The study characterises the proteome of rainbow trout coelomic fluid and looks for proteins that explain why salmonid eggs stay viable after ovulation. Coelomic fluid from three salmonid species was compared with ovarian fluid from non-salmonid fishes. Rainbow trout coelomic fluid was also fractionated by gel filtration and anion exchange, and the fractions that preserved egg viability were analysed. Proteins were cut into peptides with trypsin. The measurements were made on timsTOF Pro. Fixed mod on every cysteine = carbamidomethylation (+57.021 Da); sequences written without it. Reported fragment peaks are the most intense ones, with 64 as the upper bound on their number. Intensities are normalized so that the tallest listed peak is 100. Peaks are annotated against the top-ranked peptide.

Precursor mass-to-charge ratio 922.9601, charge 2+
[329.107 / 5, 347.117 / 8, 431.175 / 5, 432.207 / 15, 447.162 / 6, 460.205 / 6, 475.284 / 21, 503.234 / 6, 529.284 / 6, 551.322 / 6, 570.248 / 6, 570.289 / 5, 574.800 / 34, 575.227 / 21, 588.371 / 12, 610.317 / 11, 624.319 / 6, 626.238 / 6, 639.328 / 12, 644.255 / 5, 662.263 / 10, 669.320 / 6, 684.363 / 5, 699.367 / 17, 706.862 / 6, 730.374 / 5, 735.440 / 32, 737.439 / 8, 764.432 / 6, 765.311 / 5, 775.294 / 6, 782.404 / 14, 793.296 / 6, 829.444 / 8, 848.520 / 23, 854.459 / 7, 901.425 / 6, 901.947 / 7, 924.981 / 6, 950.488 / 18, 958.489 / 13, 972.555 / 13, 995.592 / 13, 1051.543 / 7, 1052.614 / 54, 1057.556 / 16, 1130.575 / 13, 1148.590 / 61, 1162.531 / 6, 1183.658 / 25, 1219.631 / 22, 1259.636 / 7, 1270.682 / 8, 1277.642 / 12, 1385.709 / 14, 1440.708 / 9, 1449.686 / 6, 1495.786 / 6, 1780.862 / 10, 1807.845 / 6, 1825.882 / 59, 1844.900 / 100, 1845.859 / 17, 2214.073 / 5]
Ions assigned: 329.107: b(4)-H2O; 347.117: b(4); 431.175: int(SDID); 432.207: a(5); 460.205: b(5); 475.284: y(4); 575.227: b(6); 588.371: y(5); 644.255: b(7)-H2O; 662.263: b(7); 684.363: y(12)-H2O++; 735.440: y(6); 765.311: a(8); 775.294: b(8)-H2O; 793.296: b(8); 848.520: y(7); 995.592: y(8); 1052.614: y(9); 1183.658: y(10); 1270.682: y(11); 1385.709: y(12); 1844.900: prec
Candidate peptides:
  SGSDIDSMGFLFINTIK: 0.99
PTMs: none
Chemical formula: C82H129N19O27S
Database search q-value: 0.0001
Observed mass: 1843.906 Da
Order not shown by the fragments: S1-D4, N14-K17